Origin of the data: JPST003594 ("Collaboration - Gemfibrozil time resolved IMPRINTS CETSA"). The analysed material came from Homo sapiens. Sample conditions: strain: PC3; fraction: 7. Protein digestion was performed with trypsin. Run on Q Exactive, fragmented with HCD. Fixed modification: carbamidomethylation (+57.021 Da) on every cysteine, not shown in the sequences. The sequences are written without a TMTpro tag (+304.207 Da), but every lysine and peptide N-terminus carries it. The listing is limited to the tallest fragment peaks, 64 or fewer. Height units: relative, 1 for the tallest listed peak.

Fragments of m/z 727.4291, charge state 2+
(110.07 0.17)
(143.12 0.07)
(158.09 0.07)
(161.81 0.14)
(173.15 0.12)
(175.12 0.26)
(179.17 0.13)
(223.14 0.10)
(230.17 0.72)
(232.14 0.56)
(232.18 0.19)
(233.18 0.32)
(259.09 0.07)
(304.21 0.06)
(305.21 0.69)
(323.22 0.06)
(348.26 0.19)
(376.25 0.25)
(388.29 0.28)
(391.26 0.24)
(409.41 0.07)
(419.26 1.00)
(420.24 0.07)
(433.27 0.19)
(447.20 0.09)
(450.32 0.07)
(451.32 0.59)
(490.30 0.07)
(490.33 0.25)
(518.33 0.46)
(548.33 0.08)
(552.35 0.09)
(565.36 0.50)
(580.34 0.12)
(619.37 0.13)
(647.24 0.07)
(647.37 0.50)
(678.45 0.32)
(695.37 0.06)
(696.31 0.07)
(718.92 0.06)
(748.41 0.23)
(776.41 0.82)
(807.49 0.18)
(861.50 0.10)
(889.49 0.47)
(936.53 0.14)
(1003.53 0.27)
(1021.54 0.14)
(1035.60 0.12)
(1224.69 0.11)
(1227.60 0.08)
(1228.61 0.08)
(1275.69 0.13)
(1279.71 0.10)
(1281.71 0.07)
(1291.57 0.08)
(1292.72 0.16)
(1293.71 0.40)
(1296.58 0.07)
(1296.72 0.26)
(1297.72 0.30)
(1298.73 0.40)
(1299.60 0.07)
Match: NVEELNK
Match confidence: 99%
Competing matches: n/a
PTMs: only the fixed ones
Error: +0.2 ppm
Share of listed intensity explained: 50%
Cleavages seen: 6 of 6
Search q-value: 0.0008
Stretches of unproven order: none
Peaks accounted for: 419.26 -> b1 | 776.41 -> b4 | 305.21 -> cleaved tag | 451.32 -> y1 | 565.36 -> y2 | 647.37 -> b3 | 889.49 -> b5 | 518.33 -> b2 | 678.45 -> y3 | 1003.53 -> b6 | 490.33 -> a2 | 391.26 -> a1 | 748.41 -> a4 | 807.49 -> y4 | 936.53 -> y5 | 619.37 -> a3 | 1035.60 -> y6 | 861.50 -> a5 | 548.33 -> y2-NH3 | 259.09 -> int EE | 718.92 -> precursor-NH3^2+